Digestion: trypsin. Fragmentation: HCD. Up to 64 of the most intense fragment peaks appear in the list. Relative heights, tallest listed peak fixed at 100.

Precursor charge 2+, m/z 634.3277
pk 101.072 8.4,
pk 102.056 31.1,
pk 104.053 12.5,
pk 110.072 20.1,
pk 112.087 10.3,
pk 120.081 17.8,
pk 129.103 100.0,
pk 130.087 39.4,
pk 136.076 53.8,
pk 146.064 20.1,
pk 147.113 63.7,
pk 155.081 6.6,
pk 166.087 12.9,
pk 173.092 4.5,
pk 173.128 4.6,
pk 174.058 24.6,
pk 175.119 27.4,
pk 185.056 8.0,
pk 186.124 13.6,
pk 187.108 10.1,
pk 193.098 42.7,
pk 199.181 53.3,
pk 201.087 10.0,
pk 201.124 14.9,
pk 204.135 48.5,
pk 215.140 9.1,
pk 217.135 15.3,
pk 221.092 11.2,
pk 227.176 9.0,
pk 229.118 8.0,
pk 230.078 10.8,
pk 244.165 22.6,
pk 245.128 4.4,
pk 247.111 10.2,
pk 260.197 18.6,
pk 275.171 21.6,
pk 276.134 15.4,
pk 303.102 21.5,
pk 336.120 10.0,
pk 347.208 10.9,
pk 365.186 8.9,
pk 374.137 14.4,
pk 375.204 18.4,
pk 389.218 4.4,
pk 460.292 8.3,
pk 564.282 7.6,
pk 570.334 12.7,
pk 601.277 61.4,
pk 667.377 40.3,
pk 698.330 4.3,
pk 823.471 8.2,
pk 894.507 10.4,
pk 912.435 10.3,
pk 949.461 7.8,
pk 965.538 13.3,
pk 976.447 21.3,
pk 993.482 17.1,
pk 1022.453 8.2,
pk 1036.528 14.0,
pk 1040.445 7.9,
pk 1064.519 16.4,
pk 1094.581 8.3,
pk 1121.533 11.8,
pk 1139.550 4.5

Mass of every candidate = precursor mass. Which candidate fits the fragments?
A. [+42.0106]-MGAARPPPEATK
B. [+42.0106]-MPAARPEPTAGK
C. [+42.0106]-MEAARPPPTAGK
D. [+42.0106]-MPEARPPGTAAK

Result: C, [+42.0106]-MEAARPPPTAGK.

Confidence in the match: 99%
What each peak is:
m/z 147.113: y1
m/z 204.135: y2
m/z 275.171: y3
m/z 667.377: y7
m/z 823.471: y8
m/z 894.507: y9
m/z 965.538: y10
m/z 1094.581: y11
m/z 174.058: b1
m/z 303.102: b2
m/z 374.137: b3
m/z 601.277: b5
m/z 698.330: b6
m/z 993.482: b9
m/z 1064.519: b10
m/z 1121.533: b11
m/z 129.103: y1-H2O
m/z 130.087: y1-NH3
m/z 186.124: y2-H2O
m/z 187.108: y2-NH3
m/z 976.447: b9-NH3
m/z 146.064: a1
m/z 1036.528: a10
m/z 155.081: internal TA-H2O
m/z 173.092: internal TA
m/z 201.087: internal EA
m/z 102.056: immonium E
m/z 104.053: immonium M
m/z 112.087: immonium R-NH3